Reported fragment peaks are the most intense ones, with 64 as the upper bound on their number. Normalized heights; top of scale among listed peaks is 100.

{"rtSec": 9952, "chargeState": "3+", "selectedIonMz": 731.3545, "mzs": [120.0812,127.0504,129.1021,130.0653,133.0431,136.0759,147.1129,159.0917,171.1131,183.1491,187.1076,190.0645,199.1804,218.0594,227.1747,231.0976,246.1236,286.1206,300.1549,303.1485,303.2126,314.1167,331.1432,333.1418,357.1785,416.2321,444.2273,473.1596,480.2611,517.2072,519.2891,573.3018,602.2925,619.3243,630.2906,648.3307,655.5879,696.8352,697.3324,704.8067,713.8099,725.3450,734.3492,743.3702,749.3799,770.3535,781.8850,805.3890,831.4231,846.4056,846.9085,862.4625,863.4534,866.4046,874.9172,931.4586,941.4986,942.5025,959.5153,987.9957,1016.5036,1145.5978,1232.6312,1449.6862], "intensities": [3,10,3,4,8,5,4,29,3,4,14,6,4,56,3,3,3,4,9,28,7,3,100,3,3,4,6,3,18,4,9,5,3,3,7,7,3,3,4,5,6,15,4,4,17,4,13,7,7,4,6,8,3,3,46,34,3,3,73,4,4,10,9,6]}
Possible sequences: {"C[+57.0215]GIIGEIGC[+57.0215]SWPLTESERK": "secure, 99%"}
Mods: carbamidomethylation on C1 and carbamidomethylation on C9 | Calculated monoisotopic mass: 2191.0402 Da | Intensity explained: 86% | Cleavages seen: 17 of 18 | Taxon: Homo sapiens
Interpreted peaks: b3 = 331.1432; y8 = 959.5153; b2 = 218.0594; y15++ = 874.9172; y16++ = 931.4586; Imm-W = 159.0917; a3 = 303.1485; y8++ = 480.2611; y6 = 749.3799; y12++ = 725.3450; y13++ = 781.8850; y9 = 1145.5978; y4 = 519.2891; IGE internal = 300.1549; y10 = 1232.6312; a1 = 133.0431; y7 = 862.4625; b6 = 630.2906; y5 = 648.3307; y2 = 303.2126; a2 = 190.0645; y12 = 1449.6862; y14++ 13C = 846.9085; b4 = 444.2273; y9++ = 573.3018; y14++ = 846.4056; a4 = 416.2321; b7 = 743.3702; II-CO internal = 199.1804; y17++ = 987.9957; y18++ = 1016.5036; y1 = 147.1129; y11++ 13C = 697.3324; y11++ = 696.8352; y15-NH3++ = 866.4046; a6 = 602.2925; GI internal = 171.1131; TE internal = 231.0976; y8-H2O 13C = 942.5025; II internal = 227.1747; y8-H2O = 941.4986; GEIG internal = 357.1785; y1-H2O = 129.1021

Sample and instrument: The biological source of the sample is Homo sapiens. Proteolysis: trypsin. The peptide ions were fragmented by HCD.